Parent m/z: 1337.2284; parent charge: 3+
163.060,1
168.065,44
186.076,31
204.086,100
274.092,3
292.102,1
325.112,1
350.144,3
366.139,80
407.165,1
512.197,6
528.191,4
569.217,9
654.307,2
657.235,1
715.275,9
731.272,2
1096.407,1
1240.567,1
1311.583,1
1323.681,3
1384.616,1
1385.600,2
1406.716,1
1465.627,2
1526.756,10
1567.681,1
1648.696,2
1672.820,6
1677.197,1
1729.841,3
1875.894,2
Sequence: no confident match

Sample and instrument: Protein cleavage by trypsin. Peptides were fragmented with HCD.